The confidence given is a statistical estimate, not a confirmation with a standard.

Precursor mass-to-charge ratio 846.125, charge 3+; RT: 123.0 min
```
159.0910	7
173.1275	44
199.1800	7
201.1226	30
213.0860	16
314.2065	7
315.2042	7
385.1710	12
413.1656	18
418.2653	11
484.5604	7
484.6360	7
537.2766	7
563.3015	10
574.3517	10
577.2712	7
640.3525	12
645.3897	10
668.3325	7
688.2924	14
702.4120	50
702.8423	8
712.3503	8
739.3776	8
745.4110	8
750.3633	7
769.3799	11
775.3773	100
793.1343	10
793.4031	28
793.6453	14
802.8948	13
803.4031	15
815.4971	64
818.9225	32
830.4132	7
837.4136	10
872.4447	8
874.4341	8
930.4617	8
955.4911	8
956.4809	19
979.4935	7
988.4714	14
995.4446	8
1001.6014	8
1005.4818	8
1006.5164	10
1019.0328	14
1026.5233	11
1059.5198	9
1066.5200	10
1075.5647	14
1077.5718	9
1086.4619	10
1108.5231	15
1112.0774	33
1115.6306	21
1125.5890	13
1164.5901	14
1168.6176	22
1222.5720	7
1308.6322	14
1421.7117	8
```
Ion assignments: 418.2653: y4, 574.3517: y6 +GV, 645.3897: y7 +A, 702.4120: y8 +G, 815.4971: y9 +I, 1001.6014: y11 +SV, 1115.6306: y12 +N, 1019.0328: y21 2+, 1112.0774: y23 2+ +GE, 1168.6176: y24 2+ +I, 201.1226: b2 +SI, 314.2065: b3 +I, 1308.6322: b13, 1421.7117: b14 +I, 769.3799: b8-H2O, 802.8948: b16-H2O 2+, 173.1275: a2, 803.4031: b16-H2O 2+ isotope
Proposed peptide: SIIGEGTEIHGDVINSVIGAGVTIGK
Match confidence: 0.90
Backbone bonds with an ion: 11 of 25
From protein: Putative glucose-1-phosphate adenylyltransferase (CLOSTASPAR_00764, C0CUS2)
Protein positions: 262-287
Organism: [Clostridium] asparagiforme
Observed mass: 2535.353 Da
Order not shown by the fragments: S1-I2, G4-E5, G6-V13, S16-V17, G21-V22, T23-K26

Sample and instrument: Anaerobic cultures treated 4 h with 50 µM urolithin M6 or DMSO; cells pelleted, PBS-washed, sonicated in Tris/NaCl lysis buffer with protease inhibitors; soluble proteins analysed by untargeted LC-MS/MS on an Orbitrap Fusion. Sample conditions: material: cell lysate; treatment: vehicle (DMSO); time: 4 h. Proteins were subjected to digestion with trypsin. Spectra were acquired on Orbitrap Fusion.